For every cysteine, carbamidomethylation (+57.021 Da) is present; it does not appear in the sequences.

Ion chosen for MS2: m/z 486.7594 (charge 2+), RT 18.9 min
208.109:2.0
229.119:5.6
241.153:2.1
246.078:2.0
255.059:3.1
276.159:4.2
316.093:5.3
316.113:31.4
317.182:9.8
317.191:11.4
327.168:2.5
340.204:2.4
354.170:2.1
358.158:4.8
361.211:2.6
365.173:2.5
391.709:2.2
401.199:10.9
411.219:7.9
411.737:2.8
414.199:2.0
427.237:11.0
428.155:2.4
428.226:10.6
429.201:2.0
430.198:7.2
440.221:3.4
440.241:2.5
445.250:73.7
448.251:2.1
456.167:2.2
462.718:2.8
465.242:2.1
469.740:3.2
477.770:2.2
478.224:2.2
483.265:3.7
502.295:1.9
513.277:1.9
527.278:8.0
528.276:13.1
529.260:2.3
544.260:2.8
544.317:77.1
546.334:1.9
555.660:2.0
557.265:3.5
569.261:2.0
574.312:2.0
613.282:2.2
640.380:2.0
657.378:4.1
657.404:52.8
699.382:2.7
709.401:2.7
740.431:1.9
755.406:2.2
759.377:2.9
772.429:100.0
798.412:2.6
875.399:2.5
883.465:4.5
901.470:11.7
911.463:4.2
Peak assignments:
317.191 → y3
445.250 → y4
544.317 → y5
657.404 → y6
772.429 → y7
901.470 → y8
316.113 → b3
429.201 → b4
427.237 → y4-H2O
428.226 → y4-NH3
640.380 → y6-NH3
755.406 → y7-NH3
883.465 → y8-H2O
401.199 → a4
229.119 → internal DL
358.158 → internal EDL
Shortlist:
* AEDLVQAAR [confident]
Molecular formula: C40H69N13O15
Mass error: +0.7 ppm
Share of listed intensity explained: 72%
Cleavages seen: 6 of 8
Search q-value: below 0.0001
From protein: LysR-family transcriptional regulator (CCNA_03811, A0A0H3CCL0)
Species: Caulobacter vibrioides

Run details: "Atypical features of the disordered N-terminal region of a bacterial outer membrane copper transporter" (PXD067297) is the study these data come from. The sample derives from Caulobacter vibrioides NA1000. Conditions of this sample: strain: NA1000; medium: PYE. Digestion was done with trypsin. Tandem mass spectra were obtained on timsTOF Pro.